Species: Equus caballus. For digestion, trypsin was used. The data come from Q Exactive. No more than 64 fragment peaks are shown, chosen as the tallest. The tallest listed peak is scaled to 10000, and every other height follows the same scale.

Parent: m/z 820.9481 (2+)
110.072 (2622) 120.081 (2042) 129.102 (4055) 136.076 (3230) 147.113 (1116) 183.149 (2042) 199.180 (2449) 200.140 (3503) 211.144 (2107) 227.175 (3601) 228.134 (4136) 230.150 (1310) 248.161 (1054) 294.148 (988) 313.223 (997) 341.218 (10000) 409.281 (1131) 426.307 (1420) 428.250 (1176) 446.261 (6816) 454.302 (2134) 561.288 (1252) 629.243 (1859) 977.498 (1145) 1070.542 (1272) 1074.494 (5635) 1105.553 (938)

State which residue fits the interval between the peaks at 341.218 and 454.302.
The residue mass of leucine or isoleucine (L/I) is 113.084, which matches the gap of 113.084.

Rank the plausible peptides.
ILNLLPDDSVDPTTK - 90%

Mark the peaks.
129.102 y1-H2O
147.113 y1
183.149 int LP-CO
199.180 a2
200.140 int LN-CO
211.144 int LP
227.175 b2
228.134 int LN
230.150 y2-H2O
248.161 y2
313.223 a3
341.218 b3
426.307 a4
428.250 y4-H2O
446.261 y4
454.302 b4
561.288 y5
629.243 int PDDSVD
1074.494 y10

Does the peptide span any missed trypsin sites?
None were missed.